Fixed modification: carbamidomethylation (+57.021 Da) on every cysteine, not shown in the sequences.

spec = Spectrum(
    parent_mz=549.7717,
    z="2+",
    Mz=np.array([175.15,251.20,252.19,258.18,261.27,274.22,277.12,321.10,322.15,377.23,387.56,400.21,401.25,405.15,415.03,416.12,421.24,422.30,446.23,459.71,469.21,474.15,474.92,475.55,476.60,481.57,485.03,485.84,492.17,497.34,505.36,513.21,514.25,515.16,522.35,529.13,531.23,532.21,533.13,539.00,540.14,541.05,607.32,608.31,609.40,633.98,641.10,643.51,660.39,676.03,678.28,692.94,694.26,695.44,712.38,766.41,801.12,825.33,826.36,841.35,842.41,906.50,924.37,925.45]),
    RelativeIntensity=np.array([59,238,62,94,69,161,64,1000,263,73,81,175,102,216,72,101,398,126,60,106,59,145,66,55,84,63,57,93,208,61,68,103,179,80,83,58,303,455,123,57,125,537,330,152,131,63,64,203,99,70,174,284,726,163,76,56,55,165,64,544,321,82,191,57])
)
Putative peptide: AGEFSWFVR
Reliability: high
Other possibilities: none found
Modified residues: none
Calculated mass: 1097.5294 Da
Share of listed intensity explained: 49%
Species: Ceratopteris richardii
Residues whose order the peaks leave open: none
Fragment annotation:
| m/z | ion |
|---|---|
| 694.26 | y5 |
| 841.35 | y6 |
| 541.05 | p-H2O++ |
| 421.24 | y3 |
| 607.32 | y4 |
| 842.41 | y6 13C |
| 405.15 | b4 |
| 492.17 | b5 |
| 924.37 | b8 |
| 514.25 | y8++ |
| 678.28 | b6 |
| 825.33 | b7 |
| 695.44 | y5 13C |
| 274.22 | y2 |
| 608.31 | y4 13C |
| 474.15 | b5-H2O |
| 422.30 | y3 13C |
| 258.18 | b3 |
| 485.84 | y7++ |
| 377.23 | a4 |
| 826.36 | b7 13C |
| 175.15 | y1 |
| 925.45 | b8 13C |

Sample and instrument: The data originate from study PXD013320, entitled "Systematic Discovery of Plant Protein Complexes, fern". Organism: Ceratopteris richardii. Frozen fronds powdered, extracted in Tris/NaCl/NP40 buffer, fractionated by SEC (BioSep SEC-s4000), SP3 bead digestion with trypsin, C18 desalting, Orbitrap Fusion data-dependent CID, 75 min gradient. Sample details: run type: fraction series; material: frond extract; extract: native extract, size exclusion chromatography. The proteins had been digested by trypsin. Instrument of acquisition: Orbitrap Fusion. Low-resolution MS/MS; allow 0.5 m/z on fragment masses.